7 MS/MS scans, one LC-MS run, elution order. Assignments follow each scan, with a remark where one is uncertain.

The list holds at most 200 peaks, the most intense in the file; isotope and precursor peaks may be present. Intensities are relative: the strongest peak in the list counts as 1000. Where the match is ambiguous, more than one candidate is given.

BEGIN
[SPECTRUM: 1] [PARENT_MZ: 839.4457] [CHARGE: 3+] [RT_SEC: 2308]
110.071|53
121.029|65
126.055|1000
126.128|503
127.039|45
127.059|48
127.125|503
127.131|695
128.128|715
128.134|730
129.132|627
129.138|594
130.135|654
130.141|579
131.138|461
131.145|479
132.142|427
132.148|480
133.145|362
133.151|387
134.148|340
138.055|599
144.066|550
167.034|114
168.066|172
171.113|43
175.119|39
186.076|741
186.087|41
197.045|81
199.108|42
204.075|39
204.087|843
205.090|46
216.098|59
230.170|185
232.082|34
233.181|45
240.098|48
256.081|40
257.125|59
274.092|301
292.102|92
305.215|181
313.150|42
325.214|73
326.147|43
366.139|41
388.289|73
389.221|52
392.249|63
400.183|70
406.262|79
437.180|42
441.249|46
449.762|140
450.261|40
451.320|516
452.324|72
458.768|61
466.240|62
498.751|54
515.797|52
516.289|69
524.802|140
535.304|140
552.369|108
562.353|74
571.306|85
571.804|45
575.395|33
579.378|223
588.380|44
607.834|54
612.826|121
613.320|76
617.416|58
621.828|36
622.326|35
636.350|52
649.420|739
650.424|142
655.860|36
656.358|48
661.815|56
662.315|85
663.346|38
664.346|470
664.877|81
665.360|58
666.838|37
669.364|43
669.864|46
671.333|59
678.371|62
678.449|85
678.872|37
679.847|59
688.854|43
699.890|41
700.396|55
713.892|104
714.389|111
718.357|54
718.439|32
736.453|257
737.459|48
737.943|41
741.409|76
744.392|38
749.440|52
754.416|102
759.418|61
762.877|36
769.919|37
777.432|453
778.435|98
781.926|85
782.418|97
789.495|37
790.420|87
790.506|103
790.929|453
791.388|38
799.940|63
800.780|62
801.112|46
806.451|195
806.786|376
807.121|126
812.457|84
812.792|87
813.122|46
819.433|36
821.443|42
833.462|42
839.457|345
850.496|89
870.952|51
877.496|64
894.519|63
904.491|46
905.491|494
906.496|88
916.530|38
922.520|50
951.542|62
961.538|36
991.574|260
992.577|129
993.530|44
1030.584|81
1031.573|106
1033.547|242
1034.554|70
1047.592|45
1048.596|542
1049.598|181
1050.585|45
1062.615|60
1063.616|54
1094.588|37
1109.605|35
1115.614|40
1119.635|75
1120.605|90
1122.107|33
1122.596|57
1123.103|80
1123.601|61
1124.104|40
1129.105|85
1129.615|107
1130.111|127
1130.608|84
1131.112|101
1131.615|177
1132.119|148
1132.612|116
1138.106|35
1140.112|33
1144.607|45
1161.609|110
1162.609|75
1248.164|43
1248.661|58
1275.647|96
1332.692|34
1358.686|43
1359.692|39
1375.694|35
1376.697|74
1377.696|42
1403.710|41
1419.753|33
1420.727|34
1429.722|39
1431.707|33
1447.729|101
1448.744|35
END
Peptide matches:
  (+304.21)-RRPS(+79.97)DENTIAPSEVQK(+304.21) selected as M+1: 90%
Share of listed intensity explained: 42%
Observed mass: 2515.315 Da (M+1 peak)
Peaks accounted for:
451.32	y1
579.38	y2
678.45	y3
894.52	y5
991.57	y6
1062.62	y7
617.42	b2
498.75	b5++
762.88	b10++
562.35	y2-NH3
877.50	y5-NH3
392.25	b4-H3PO4++
449.76	b5-H3PO4++
571.31	b7-H3PO4++
621.83	b8-H3PO4++
661.82	b8-H2O++
678.37	b9-H3PO4++
718.36	b9-H2O++
713.89	b10-H3PO4++
806.45	p-H3PO4+++
305.22	tag ion
126.13	tag reporter
127.13	tag reporter
127.13	tag reporter
128.13	tag reporter
128.13	tag reporter
129.13	tag reporter
129.14	tag reporter
130.14	tag reporter
130.14	tag reporter
131.14	tag reporter
131.15	tag reporter
132.14	tag reporter
132.15	tag reporter
133.15	tag reporter
133.15	tag reporter
134.15	tag reporter
450.26	b5-H3PO4++ isotope
452.32	y1 isotope
571.80	b7-H3PO4++ isotope
622.33	b8-H3PO4++ isotope
662.32	b8-H2O++ isotope
678.87	b9-H3PO4++ isotope
714.39	b10-H3PO4++ isotope
806.79	p-H3PO4+++ isotope
807.12	p-H3PO4+++ 2nd isotope
992.58	y6 isotope
1063.62	y7 isotope

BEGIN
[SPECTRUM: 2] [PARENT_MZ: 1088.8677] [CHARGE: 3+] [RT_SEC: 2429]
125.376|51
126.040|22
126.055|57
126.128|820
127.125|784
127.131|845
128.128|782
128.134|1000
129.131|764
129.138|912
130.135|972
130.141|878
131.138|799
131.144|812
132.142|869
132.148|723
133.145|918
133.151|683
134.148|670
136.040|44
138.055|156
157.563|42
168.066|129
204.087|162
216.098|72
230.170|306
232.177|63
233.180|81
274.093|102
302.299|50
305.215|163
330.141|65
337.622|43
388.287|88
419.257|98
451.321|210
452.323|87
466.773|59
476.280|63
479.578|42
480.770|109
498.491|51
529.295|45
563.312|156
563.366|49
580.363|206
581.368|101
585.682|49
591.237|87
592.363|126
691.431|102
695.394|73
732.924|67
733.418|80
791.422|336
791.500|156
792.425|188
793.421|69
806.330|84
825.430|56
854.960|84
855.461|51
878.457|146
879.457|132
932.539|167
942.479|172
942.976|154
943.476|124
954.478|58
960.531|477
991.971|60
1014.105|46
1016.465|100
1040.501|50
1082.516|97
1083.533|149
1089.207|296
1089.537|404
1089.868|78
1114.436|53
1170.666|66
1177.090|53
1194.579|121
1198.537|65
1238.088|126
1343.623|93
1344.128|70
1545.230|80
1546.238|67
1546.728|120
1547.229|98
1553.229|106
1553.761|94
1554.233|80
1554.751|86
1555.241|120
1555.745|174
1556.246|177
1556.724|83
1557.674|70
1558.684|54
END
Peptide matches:
  (+304.21)-NGSLDSPGK(+304.21)QDTEEDEEEDEK(+304.21) selected as M+1: 95%
  (+304.21)-NGSLDSPGK(+304.21)Q(+0.98)DTEEDEEEDEK(+304.21): 5%
Share of listed intensity explained: 68%
Observed mass: 3263.581 Da (M+1 peak)
Peaks accounted for, taking the likeliest candidate:
451.32	y1
580.36	y2
695.39	y3
1082.52	y6
419.26	b1
476.28	b2
563.31	b3
791.42	b5
878.46	b6
732.92	b9++
733.42	internal GK(+304.21)QD
305.22	tag ion
126.13	tag reporter
127.13	tag reporter
127.13	tag reporter
128.13	tag reporter
128.13	tag reporter
129.13	tag reporter
129.14	tag reporter
130.14	tag reporter
130.14	tag reporter
131.14	tag reporter
131.14	tag reporter
132.14	tag reporter
132.15	tag reporter
133.15	tag reporter
133.15	tag reporter
134.15	tag reporter
452.32	y1 isotope
581.37	y2 isotope
792.43	b5 isotope
879.46	b6 isotope

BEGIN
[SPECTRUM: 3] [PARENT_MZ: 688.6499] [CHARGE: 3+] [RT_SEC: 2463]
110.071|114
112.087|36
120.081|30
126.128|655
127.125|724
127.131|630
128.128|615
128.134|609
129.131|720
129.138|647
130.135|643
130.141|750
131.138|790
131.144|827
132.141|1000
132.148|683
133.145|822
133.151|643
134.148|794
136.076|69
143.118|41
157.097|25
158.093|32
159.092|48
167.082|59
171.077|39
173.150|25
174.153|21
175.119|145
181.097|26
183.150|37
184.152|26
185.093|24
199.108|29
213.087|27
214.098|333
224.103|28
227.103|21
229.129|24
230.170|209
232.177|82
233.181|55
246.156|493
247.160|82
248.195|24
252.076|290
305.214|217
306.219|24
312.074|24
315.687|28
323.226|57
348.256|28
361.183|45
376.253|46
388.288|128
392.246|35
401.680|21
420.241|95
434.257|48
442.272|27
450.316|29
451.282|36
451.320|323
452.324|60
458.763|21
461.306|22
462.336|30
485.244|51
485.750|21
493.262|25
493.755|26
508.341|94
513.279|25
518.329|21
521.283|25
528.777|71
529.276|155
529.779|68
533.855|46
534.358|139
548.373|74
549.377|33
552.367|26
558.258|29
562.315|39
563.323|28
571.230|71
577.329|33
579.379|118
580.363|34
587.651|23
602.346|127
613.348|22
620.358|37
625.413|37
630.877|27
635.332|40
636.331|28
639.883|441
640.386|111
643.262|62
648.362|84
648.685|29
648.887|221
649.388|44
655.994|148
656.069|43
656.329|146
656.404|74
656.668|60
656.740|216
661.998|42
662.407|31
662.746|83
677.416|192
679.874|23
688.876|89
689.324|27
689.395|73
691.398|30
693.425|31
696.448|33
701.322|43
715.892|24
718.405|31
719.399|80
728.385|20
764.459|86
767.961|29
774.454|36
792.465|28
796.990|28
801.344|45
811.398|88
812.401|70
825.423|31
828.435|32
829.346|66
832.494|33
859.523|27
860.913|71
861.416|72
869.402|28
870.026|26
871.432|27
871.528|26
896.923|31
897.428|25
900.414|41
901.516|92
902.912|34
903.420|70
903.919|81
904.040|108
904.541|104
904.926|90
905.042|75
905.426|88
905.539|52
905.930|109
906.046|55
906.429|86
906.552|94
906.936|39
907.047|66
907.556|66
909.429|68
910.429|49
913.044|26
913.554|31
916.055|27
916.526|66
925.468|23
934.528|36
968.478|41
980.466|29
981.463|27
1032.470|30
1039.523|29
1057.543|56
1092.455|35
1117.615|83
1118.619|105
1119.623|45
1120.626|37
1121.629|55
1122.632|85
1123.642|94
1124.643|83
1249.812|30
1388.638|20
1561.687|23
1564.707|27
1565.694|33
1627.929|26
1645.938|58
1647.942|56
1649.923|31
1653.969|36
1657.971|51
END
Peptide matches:
  (+304.21)-EQYS(+79.97)DAPEEIRDAR selected as M+1: 70%
Observed mass: 2062.928 Da (M+1 peak)
Peaks accounted for:
175.12	y1
246.16	y2
361.18	y3
181.10	y3++
315.69	y5++
493.26	y8++
528.78	y9++
434.26	b1
562.32	b2
158.09	y1-NH3
229.13	y2-NH3
613.35	y5-NH3
871.43	y7-NH3
968.48	y8-NH3
1039.52	y9-NH3
909.43	b5-H3PO4
980.47	b6-H3PO4
112.09	Imm-R-NH3
136.08	Imm-Y
305.21	tag ion
126.13	tag reporter
127.13	tag reporter
127.13	tag reporter
128.13	tag reporter
128.13	tag reporter
129.13	tag reporter
129.14	tag reporter
130.14	tag reporter
130.14	tag reporter
131.14	tag reporter
131.14	tag reporter
132.14	tag reporter
132.15	tag reporter
133.15	tag reporter
133.15	tag reporter
134.15	tag reporter
247.16	y2 isotope
306.22	tag ion isotope
529.28	y9++ isotope
529.78	y9++ 2nd isotope
563.32	b2 isotope
910.43	b5-H3PO4 isotope
981.46	b6-H3PO4 isotope

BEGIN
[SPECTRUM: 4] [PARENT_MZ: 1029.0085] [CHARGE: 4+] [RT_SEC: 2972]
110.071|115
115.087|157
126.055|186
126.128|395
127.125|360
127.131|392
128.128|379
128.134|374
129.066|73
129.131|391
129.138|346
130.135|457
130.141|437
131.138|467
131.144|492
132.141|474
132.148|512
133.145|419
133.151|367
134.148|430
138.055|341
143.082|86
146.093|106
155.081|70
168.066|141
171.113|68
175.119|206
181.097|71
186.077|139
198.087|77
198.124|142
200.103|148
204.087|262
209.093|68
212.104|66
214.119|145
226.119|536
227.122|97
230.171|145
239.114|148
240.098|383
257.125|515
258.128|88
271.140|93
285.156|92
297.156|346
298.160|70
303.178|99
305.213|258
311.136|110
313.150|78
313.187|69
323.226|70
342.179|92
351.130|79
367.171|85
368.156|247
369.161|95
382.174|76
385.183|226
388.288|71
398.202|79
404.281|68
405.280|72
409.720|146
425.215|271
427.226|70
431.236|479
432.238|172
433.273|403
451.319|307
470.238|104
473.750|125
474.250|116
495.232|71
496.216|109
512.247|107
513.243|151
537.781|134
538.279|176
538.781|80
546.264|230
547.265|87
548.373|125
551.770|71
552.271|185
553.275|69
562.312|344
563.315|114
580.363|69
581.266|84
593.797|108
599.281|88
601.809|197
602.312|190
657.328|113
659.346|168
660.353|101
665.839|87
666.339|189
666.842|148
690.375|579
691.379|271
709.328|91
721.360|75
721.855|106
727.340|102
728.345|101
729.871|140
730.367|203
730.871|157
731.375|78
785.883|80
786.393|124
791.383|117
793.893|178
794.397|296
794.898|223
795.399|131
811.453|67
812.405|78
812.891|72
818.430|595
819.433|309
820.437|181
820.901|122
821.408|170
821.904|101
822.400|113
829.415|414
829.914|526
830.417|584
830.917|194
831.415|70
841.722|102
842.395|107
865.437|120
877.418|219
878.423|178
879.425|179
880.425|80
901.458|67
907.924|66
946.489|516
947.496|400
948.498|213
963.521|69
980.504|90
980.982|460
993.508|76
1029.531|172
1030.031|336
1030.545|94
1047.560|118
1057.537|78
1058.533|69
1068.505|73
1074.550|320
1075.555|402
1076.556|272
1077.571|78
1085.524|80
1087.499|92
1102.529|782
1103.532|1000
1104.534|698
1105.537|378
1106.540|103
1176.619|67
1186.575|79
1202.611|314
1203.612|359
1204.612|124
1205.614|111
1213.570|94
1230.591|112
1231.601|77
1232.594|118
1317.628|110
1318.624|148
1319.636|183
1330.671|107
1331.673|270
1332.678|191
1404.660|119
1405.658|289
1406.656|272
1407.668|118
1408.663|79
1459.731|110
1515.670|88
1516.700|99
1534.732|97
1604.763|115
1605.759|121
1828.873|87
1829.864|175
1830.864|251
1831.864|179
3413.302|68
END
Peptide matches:
  (+304.21)-QEQQQQQQQQAAAVAAAATPQAQSSQPQSMLDQQR selected as M+1: 90%
Share of listed intensity explained: 59%
Observed mass: 4112.005 Da (M+1 peak)
Peaks accounted for:
175.12	y1
303.18	y2
431.24	y3
546.26	y4
659.35	y5
877.42	y7
1102.53	y9
551.77	y9++
1230.59	y10
1317.63	y11
1404.66	y12
1828.87	y16
433.27	b1
562.31	b2
690.38	b3
818.43	b4
946.49	b5
1074.55	b6
1202.61	b7
1330.67	b8
1213.57	y10-NH3
1515.67	y13-NH3
1057.54	b6-NH3
405.28	a1
214.12	internal AAA
271.14	internal QAA
285.16	internal AAAA
297.16	internal PQA
313.15	internal SQP
313.19	internal AAAV
342.18	internal QAAA
385.18	internal QQQ
398.20	internal ATPQ
425.22	internal PQAQ
512.25	internal PQAQS
513.24	internal QQQQ
599.28	internal PQAQSS
305.21	tag ion
126.13	tag reporter
127.13	tag reporter
127.13	tag reporter
128.13	tag reporter
128.13	tag reporter
129.13	tag reporter
129.14	tag reporter
130.14	tag reporter
130.14	tag reporter
131.14	tag reporter
131.14	tag reporter
132.14	tag reporter
132.15	tag reporter
133.15	tag reporter
133.15	tag reporter
134.15	tag reporter
298.16	internal PQA isotope
432.24	y3 isotope
547.27	y4 isotope
552.27	y9++ isotope
563.32	b2 isotope
660.35	y5 isotope
691.38	b3 isotope
819.43	b4 isotope
820.44	b4 2nd isotope
878.42	y7 isotope
879.43	y7 2nd isotope
880.43	y7 3rd isotope
947.50	b5 isotope
948.50	b5 2nd isotope
1058.53	b6-NH3 isotope
1075.56	b6 isotope
1076.56	b6 2nd isotope
1103.53	y9 isotope
1104.53	y9 2nd isotope
1105.54	y9 3rd isotope
1203.61	b7 isotope
1204.61	b7 2nd isotope
1205.61	b7 3rd isotope
1231.60	y10 isotope
1318.62	y11 isotope
1319.64	y11 2nd isotope
1331.67	b8 isotope
1332.68	b8 2nd isotope
1405.66	y12 isotope
1406.66	y12 2nd isotope
1407.67	y12 3rd isotope
1829.86	y16 isotope
1830.86	y16 2nd isotope
1831.86	y16 3rd isotope

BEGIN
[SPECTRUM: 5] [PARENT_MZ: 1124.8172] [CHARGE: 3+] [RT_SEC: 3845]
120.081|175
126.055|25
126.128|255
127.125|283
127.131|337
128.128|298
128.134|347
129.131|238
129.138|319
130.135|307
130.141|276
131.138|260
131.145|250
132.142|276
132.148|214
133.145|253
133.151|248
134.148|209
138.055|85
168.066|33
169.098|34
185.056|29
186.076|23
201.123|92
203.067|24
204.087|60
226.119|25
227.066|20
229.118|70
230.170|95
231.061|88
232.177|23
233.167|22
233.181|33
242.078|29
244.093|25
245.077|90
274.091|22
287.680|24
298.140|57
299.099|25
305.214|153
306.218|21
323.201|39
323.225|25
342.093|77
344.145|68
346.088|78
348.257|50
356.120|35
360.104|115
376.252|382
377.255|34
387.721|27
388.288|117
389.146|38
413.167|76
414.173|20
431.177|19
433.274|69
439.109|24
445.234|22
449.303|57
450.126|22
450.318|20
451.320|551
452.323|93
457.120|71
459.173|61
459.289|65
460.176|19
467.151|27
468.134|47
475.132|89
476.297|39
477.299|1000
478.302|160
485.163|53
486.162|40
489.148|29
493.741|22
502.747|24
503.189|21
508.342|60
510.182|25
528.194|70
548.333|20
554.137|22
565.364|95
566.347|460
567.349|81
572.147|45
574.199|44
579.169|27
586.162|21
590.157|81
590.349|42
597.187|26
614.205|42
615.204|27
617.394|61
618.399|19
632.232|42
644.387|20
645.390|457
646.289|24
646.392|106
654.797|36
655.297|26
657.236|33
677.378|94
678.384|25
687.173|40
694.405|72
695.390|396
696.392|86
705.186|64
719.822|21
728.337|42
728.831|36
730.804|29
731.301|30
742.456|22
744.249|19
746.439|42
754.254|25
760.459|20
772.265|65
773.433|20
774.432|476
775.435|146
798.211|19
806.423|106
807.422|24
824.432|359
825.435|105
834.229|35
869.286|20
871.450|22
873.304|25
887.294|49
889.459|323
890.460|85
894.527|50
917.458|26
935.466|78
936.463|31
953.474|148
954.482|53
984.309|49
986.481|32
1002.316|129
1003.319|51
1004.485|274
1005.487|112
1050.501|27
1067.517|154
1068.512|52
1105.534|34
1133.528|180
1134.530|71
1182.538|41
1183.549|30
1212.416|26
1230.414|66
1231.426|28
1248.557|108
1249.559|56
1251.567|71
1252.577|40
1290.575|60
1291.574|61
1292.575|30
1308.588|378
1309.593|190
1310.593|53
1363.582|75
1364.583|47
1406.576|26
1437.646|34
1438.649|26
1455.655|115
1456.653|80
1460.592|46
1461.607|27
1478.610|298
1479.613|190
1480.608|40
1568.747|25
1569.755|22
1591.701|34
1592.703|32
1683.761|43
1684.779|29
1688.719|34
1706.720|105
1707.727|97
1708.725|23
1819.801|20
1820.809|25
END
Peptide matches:
  (+304.21)-ATPAEDDEDDDIDLFGS(+79.97)DNEEEDK(+304.21): 99%
Share of listed intensity explained: 83%
Observed mass: 3371.430 Da
Peaks accounted for:
451.32	y1
566.35	y2
695.39	y3
824.43	y4
953.47	y5
1067.52	y6
1182.54	y7
1406.58	y9
376.25	b1
477.30	b2
645.39	b4
774.43	b5
889.46	b6
1004.49	b7
1133.53	b8
1248.56	b9
1363.58	b10
1478.61	b11
1591.70	b12
1706.72	b13
1819.80	b14
548.33	y2-H2O
677.38	y3-H2O
806.42	y4-H2O
935.47	y5-H2O
1251.57	y8-H3PO4
1308.59	y9-H3PO4
654.80	y9-H3PO4++
1455.66	y10-H3PO4
728.34	y10-H3PO4++
1568.75	y11-H3PO4
1683.76	y12-H3PO4
459.29	b2-H2O
871.45	b6-H2O
986.48	b7-H2O
1460.59	b11-H2O
1688.72	b13-H2O
348.26	a1
449.30	a2
617.39	a4
746.44	a5
1105.53	a8
169.10	internal PA
201.12	internal DI-CO
203.07	internal DD-CO
227.07	internal ED-H2O
229.12	internal DI
231.06	internal DD
244.09	internal NE
245.08	internal ED
298.14	internal PAE
342.09	internal EDD-H2O
344.15	internal DDI
346.09	internal DDD
360.10	internal EDD
413.17	internal PAED
459.17	internal DDDI
475.13	internal DDED
489.15	internal EDDE
528.19	internal PAEDD
657.24	internal PAEDDE
120.08	Imm-F
305.21	tag ion
126.13	tag reporter
127.13	tag reporter
127.13	tag reporter
128.13	tag reporter
128.13	tag reporter
129.13	tag reporter
129.14	tag reporter
130.14	tag reporter
130.14	tag reporter
131.14	tag reporter
131.15	tag reporter
132.14	tag reporter
132.15	tag reporter
133.15	tag reporter
133.15	tag reporter
134.15	tag reporter
306.22	tag ion isotope
377.26	b1 isotope
414.17	internal PAED isotope
452.32	y1 isotope
460.18	internal DDDI isotope
478.30	b2 isotope
567.35	y2 isotope
618.40	a4 isotope
646.39	b4 isotope
655.30	y9-H3PO4++ isotope
678.38	y3-H2O isotope
696.39	y3 isotope
775.44	b5 isotope
807.42	y4-H2O isotope
825.44	y4 isotope
890.46	b6 isotope
936.46	y5-H2O isotope
954.48	y5 isotope
1005.49	b7 isotope
1068.51	y6 isotope
1134.53	b8 isotope
1183.55	y7 isotope
1249.56	b9 isotope
1252.58	y8-H3PO4 isotope
1309.59	y9-H3PO4 isotope
1310.59	y9-H3PO4 2nd isotope
1364.58	b10 isotope
1456.65	y10-H3PO4 isotope
1461.61	b11-H2O isotope
1479.61	b11 isotope
1480.61	b11 2nd isotope
1569.76	y11-H3PO4 isotope
1592.70	b12 isotope
1684.78	y12-H3PO4 isotope
1707.73	b13 isotope
1708.73	b13 2nd isotope
1820.81	b14 isotope

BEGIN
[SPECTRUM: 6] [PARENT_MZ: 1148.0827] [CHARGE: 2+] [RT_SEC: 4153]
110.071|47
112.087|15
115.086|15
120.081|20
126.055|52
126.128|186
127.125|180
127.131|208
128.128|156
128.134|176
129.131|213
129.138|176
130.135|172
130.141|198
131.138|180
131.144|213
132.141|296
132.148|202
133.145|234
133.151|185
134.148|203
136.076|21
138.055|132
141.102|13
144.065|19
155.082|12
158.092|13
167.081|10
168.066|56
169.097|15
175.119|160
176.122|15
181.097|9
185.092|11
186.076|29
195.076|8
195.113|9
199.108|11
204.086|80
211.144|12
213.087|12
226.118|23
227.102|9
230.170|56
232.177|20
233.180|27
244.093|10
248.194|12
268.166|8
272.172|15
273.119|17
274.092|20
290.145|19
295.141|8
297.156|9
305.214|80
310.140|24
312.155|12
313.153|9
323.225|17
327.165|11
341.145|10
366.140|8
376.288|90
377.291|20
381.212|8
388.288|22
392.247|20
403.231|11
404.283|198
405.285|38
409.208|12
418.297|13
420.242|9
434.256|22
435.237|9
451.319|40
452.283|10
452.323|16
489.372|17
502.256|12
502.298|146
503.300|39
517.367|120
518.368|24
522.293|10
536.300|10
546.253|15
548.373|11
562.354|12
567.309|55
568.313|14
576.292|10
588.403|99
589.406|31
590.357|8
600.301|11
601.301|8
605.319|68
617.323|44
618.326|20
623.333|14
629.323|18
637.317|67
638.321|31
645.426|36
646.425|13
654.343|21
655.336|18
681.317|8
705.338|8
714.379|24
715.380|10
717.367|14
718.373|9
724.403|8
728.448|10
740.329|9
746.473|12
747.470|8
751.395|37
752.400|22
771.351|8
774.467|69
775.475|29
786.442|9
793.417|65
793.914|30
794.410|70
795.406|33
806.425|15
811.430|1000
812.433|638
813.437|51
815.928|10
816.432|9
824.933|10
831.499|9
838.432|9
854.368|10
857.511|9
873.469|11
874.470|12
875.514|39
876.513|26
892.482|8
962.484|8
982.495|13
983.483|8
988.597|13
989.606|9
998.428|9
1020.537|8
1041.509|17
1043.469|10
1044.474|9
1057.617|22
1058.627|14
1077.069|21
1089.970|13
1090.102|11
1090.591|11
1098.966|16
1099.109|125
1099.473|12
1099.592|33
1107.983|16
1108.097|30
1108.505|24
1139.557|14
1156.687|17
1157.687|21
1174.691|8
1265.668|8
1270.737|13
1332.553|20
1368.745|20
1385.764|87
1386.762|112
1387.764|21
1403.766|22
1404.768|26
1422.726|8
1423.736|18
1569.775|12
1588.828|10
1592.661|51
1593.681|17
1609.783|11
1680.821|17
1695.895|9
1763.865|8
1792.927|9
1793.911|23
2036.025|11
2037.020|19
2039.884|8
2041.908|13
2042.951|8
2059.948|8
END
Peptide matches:
  (+304.21)-VLAGETLS(+79.97)VNDPPDVLDR selected as M+1: 98%
Share of listed intensity explained: 75%
Observed mass: 2294.151 Da (M+1 peak)
Peaks accounted for:
175.12	y1
290.15	y2
403.23	y3
502.30	y4
617.32	y5
714.38	y6
811.43	y7
1139.56	y10
404.28	b1
517.37	b2
588.40	b3
645.43	b4
774.47	b5
875.51	b6
988.60	b7
158.09	y1-NH3
273.12	y2-NH3
600.30	y5-NH3
793.42	y7-H2O
794.41	y7-NH3
1422.73	y13-H3PO4
857.51	b6-H2O
1057.62	b8-H3PO4
1156.69	b9-H3PO4
1270.74	b10-H3PO4
1385.76	b11-H3PO4
376.29	a1
489.37	a2
746.47	a5
185.09	internal DP-CO
195.11	internal PP
213.09	internal DP
310.14	internal DPP
312.16	internal PDV
409.21	internal PPDV
522.29	internal PPDVL
637.32	internal PPDVLD
112.09	Imm-R-NH3
305.21	tag ion
126.13	tag reporter
127.13	tag reporter
127.13	tag reporter
128.13	tag reporter
128.13	tag reporter
129.13	tag reporter
129.14	tag reporter
130.14	tag reporter
130.14	tag reporter
131.14	tag reporter
131.14	tag reporter
132.14	tag reporter
132.15	tag reporter
133.15	tag reporter
133.15	tag reporter
134.15	tag reporter
176.12	y1 isotope
377.29	a1 isotope
405.29	b1 isotope
503.30	y4 isotope
518.37	b2 isotope
589.41	b3 isotope
601.30	y5-NH3 isotope
618.33	y5 isotope
638.32	internal PPDVLD isotope
646.43	b4 isotope
715.38	y6 isotope
747.47	a5 isotope
775.48	b5 isotope
812.43	y7 isotope
813.44	y7 2nd isotope
876.51	b6 isotope
989.61	b7 isotope
1058.63	b8-H3PO4 isotope
1157.69	b9-H3PO4 isotope
1386.76	b11-H3PO4 isotope
1387.76	b11-H3PO4 2nd isotope
1423.74	y13-H3PO4 isotope

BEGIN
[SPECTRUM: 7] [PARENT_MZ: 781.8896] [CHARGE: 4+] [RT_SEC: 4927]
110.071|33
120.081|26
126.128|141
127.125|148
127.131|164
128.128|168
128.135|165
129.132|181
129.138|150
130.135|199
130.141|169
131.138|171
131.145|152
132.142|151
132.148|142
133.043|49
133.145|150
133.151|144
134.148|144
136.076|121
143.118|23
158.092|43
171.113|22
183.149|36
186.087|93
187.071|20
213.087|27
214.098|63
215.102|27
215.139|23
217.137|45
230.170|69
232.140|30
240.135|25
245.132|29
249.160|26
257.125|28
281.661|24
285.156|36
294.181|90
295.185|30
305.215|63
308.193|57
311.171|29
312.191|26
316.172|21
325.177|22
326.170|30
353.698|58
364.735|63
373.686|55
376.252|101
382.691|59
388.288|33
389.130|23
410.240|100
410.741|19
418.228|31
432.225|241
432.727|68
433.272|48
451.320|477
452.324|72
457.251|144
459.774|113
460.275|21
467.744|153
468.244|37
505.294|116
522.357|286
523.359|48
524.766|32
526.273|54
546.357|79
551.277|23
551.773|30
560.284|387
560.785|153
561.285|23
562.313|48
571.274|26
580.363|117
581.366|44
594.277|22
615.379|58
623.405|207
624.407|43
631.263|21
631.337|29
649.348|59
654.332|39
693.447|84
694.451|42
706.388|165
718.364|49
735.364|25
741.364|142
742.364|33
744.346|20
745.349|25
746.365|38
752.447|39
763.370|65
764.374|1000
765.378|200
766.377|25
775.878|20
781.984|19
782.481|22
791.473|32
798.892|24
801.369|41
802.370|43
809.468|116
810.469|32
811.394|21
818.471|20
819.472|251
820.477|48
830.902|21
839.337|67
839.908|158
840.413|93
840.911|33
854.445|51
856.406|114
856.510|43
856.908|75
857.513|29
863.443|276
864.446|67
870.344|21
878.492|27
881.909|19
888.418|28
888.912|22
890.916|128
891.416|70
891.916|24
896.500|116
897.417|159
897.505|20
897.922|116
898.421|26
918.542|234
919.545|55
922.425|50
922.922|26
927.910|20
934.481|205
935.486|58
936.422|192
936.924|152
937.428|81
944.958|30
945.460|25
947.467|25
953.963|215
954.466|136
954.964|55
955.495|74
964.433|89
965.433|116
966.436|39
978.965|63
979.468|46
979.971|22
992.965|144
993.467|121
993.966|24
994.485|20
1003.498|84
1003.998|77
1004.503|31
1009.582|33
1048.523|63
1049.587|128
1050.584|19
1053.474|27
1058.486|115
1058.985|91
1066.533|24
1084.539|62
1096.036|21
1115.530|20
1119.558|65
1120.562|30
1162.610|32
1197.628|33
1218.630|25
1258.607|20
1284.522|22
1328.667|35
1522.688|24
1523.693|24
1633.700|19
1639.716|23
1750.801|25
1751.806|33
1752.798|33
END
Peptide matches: no reliable match
Observed mass: 3123.529 Da

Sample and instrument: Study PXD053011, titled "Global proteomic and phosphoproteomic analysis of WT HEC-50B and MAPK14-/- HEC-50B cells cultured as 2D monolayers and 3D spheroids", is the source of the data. Organism(s): Homo sapiens. Experimental condition: strain: HEC-50B; material: cells; time: 12 days culture; extract: phosphopeptides (Fe-NTA enrichment); mixed conditions: wild type and MAPK14 knockout, 2D monolayer and 3D spheroid; fraction: 2. Digestion protease: trypsin. Measured on Orbitrap Exploris 480 (HCD).